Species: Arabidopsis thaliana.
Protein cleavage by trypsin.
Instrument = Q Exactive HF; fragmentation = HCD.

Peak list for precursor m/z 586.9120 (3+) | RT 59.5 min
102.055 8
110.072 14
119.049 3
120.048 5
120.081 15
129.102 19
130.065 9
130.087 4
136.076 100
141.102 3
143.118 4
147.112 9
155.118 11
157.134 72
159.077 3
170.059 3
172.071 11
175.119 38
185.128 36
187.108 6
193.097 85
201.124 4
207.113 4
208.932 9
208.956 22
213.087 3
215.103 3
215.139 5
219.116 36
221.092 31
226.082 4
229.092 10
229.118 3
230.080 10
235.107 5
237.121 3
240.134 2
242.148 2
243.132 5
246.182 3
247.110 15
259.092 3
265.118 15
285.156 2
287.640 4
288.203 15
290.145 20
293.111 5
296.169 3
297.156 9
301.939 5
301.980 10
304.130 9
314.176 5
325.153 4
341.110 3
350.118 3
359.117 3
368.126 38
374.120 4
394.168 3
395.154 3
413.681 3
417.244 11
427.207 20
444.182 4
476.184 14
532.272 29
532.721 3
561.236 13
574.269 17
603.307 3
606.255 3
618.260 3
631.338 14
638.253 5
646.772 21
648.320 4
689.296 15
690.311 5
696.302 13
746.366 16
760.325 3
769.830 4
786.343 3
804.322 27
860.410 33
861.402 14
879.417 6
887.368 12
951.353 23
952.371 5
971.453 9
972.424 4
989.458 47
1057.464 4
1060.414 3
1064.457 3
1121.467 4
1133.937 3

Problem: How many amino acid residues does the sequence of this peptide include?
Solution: Peptide length = 15 residues.

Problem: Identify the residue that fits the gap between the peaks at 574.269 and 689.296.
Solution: With a residue mass of 115.027, aspartate (D) matches the gap of 115.027.

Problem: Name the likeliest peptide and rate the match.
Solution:
- GYM(+15.99)VGNGLM(+15.99)DDFHDR (0.99)

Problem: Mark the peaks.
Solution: 110.07 is Imm-H; 120.08 is Imm-F; 136.08 is Imm-Y; 172.07 is internal GN; 175.12 is y1; 193.10 is a2; 219.12 is internal M(+15.99)V-CO; 221.09 is b2; 229.09 is internal GNG; 247.11 is internal M(+15.99)V; 285.16 is internal NGL; 287.64 is y4²⁺; 290.15 is y2; 304.13 is b3-CH4SO; 350.12 is b3-H2O; 368.13 is b3; 427.21 is y3; 444.18 is y7-CH4SO²⁺; 476.18 is y7²⁺; 532.72 is y8²⁺; 561.24 is y9²⁺; 574.27 is y4; 618.26 is y10²⁺; 638.25 is b6; 646.77 is y11²⁺; 689.30 is y5; 696.30 is y12²⁺; 769.83 is y13²⁺; 804.32 is y6; 887.37 is y7-CH4SO; 951.35 is y7; 1057.46 is y9-CH4SO; 1064.46 is y8; 1121.47 is y9

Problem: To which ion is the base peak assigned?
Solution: Peak m/z 136.076 -> Imm-Y: the immonium ion of tyrosine.

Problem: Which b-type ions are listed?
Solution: b2, b3 and b6.

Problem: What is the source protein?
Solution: Serine carboxypeptidase-like 29 (SCPL29, Q949Q7), residues 215 to 229 (other genes whose proteins hold it: 2).